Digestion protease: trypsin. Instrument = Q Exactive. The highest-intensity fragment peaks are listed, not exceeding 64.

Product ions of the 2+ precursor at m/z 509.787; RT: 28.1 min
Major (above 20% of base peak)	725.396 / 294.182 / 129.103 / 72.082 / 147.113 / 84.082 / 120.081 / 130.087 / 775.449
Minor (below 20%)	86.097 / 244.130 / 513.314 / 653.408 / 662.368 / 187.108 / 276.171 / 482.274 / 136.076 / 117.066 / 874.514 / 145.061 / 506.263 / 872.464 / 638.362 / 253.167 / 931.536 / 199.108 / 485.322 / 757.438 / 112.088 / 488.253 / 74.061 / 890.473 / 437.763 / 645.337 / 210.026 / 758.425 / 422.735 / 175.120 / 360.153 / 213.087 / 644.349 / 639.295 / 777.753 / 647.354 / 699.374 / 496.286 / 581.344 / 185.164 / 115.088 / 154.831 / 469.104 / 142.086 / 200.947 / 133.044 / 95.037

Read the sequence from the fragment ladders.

Precursor neutral mass is 1017.559 Da (m/z 509.787, charge state 2+).

y ladder from the C-terminus, baseline water + proton = 19.018:
y1 147.113: +128.095 = K
y2 294.182: +147.069 = F
y4 506.263: +212.081 = a gap consistent with D + P
y5 662.368: +156.105 = R
y6 775.449: +113.081 = L/I
y7 874.514: +99.065 = V
y8 931.536: +57.022 = G
Final y -> MH+: 87.03 = S

b ladder from the N-terminus, baseline proton = 1.007:
b2 145.061: +144.054 = a gap consistent with G + S
b3 244.130: +99.069 = V
b5 513.314: +269.184 = a gap consistent with L/I + R
b7 725.396: +212.082 = a gap consistent with D + P
b8 872.464: +147.068 = F
Step from the final b ion to the whole peptide (MH+ - H2O): 128.09 = K

Partial sequence: SGVLR[212.082 Da]FK. Any L could be I.

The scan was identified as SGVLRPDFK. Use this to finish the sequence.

The gap of 212.082 is PD, calculated 212.080.
Peptide mass: 1017.561 Da (calculated).

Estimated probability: 99%
Fragment annotation: V immonium at 72.08; K-NH3 immonium at 84.08; L/I immonium at 86.10; R-NH3 immonium at 112.09; a2+ at 117.07; F immonium at 120.08; y1-H2O+ at 129.10; y1-NH3+ at 130.09; b2+ at 145.06; y1+ at 147.11; int PD at 213.09; b3+ at 244.13; y2-H2O+ at 276.17; y2+ at 294.18; y7++ at 437.76; int LRPD at 482.27; a5+ at 485.32; y4-H2O+ at 488.25; b5-NH3+ at 496.29; y4+ at 506.26; b5+ at 513.31; y5-H2O+ at 644.35; y5-NH3+ at 645.34; y5+ at 662.37; b7+ at 725.40; y6-H2O+ at 757.44; y6-NH3+ at 758.43; y6+ at 775.45; b8+ at 872.46; y7+ at 874.51; y8+ at 931.54